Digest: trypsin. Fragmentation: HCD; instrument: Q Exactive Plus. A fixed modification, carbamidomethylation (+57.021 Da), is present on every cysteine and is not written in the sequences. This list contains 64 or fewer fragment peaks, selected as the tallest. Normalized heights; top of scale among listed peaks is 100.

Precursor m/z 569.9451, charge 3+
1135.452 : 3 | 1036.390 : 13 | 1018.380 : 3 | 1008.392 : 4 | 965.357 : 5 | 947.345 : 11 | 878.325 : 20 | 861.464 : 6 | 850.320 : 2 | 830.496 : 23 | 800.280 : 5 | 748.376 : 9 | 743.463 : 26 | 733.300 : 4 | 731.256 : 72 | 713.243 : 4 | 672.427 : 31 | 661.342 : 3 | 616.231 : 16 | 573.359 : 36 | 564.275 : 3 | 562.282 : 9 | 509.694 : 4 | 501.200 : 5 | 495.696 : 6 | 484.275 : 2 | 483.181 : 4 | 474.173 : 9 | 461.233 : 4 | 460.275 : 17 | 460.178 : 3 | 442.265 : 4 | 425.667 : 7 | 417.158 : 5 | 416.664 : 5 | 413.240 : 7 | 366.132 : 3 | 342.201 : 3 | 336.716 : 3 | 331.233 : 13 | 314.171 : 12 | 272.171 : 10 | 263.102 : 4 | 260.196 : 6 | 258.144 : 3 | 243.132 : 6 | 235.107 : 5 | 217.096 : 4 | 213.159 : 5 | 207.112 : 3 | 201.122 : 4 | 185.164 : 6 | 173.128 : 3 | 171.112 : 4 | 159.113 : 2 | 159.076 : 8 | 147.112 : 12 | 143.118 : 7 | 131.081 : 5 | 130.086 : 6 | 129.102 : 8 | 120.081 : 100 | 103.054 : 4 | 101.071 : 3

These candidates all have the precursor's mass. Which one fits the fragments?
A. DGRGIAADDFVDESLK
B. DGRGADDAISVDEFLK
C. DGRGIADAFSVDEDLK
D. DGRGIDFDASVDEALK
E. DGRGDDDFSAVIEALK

Answer: E
Matches (b and y ions) = 2 for A, 2 for B, 2 for C, 4 for D and 18 for E.

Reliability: firm
Peaks accounted for: 120.081 is immonium F; 129.102 is y1-18; 130.086 is y1-17; 131.081 is int. SA-28; 143.118 is int. AV-28; 147.112 is y1; 159.076 is int. SA; 171.112 is int. AV; 185.164 is int. VI-28; 207.112 is int. FS-28; 213.159 is int. VI; 217.096 is int. FS-18; 235.107 is int. FS; 243.132 is int. IE; 258.144 is int. SAV; 260.196 is y2; 263.102 is int. DF; 314.171 is int. IEA; 331.233 is y3; 336.716 is y6^2; 342.201 is int. VIE; 366.132 is b7^2; 413.240 is int. AVIE; 442.265 is y4-18; 460.275 is y4; 474.173 is b9-18^2; 483.181 is b9^2; 501.200 is b5; 509.694 is b10-18^2; 573.359 is y5; 616.231 is b6; 672.427 is y6; 713.243 is b7-18; 731.256 is b7; 743.463 is y7; 830.496 is y8; 878.325 is b8; 947.345 is b9-18; 965.357 is b9; 1008.392 is a10; 1018.380 is b10-18; 1036.390 is b10; 1135.452 is b11